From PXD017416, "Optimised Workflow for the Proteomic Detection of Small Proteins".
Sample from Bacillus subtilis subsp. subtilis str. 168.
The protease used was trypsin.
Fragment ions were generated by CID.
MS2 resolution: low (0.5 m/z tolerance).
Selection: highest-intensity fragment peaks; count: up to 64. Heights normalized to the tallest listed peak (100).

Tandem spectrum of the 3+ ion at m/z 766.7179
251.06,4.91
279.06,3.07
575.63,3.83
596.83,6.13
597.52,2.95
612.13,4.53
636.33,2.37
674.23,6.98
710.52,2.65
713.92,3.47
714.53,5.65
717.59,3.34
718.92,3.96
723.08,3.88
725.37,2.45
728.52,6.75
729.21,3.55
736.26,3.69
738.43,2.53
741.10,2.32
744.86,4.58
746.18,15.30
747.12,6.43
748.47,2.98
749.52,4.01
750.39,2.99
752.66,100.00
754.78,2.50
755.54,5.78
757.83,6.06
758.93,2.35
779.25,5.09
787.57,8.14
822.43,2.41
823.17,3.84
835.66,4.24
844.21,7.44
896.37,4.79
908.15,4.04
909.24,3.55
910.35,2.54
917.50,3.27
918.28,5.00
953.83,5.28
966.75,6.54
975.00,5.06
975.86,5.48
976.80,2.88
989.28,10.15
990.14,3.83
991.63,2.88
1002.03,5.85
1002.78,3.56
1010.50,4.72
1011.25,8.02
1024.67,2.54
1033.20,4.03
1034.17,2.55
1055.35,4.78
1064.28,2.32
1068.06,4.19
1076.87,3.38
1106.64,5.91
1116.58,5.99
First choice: DYADFLHEDLK[Carbamyl]IREYISK (75%); alternatively DYADFLHEDLKIREYISK[Carbamyl] (5%)
Protein: Small ribosomal subunit protein uS3 (rpsC, P21465); Residues: 27-44; Taxon: Bacillus subtilis; Precursor neutral mass: 2297.132 Da
Marked peaks (best match):
y11++	718.92
y12++ +H	787.57
y14++ +FL	917.50
b2 +DY	279.06
b6	725.37
b12++	752.66
a2	251.06